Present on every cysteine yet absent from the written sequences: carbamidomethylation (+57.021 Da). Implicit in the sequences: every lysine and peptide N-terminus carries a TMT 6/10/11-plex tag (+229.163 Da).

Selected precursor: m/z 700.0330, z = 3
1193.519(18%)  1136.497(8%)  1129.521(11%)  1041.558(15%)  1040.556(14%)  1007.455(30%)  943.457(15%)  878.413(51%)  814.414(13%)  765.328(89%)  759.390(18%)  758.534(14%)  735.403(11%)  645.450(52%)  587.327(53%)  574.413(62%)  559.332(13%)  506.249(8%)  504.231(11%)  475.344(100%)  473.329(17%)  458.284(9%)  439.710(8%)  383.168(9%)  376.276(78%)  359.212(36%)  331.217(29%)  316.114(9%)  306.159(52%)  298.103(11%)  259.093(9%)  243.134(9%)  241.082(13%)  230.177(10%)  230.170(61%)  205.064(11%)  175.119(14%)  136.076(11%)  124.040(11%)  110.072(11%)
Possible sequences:
* EM(+15.99)SGDLEEGM(+15.99)LAVVK, probability 0.99
Mods: oxidation on M2 and oxidation on M10
Chemical formula: C83[13C]8H154N18[15N]2O31S2
Theoretical neutral mass: 2097.0739 Da
Source protein: Annexin A11 (ANXA11, P50995)
Organism: Homo sapiens
Precursor neutral mass: 2097.077 Da
Assignments: 205.064 -> internal-GM(+15.99); 230.170 -> cleaved tag; 241.082 -> internal-EE-H2O; 243.134 -> internal-LE; 259.093 -> internal-EE; 298.103 -> internal-EEG-H2O; 316.114 -> internal-EEG; 331.217 -> a1+; 359.212 -> b1+; 376.276 -> y1+; 475.344 -> y2+; 506.249 -> b2+; 574.413 -> y3+; 645.450 -> y4+; 758.534 -> y5+; 765.328 -> b5+; 814.414 -> b6-CH4SO+; 878.413 -> b6+; 943.457 -> b7-CH4SO+; 1007.455 -> b7+; 1129.521 -> b9-CH4SO+; 1136.497 -> b8+; 1193.519 -> b9+

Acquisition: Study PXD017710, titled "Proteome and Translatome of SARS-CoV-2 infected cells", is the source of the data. The sample material stems from Homo sapiens. Experimental condition: run type: fraction series; material: cells; fraction: 3. The proteins had been digested by trypsin. Mass spectrometer Q Exactive HF, fragmentation HCD.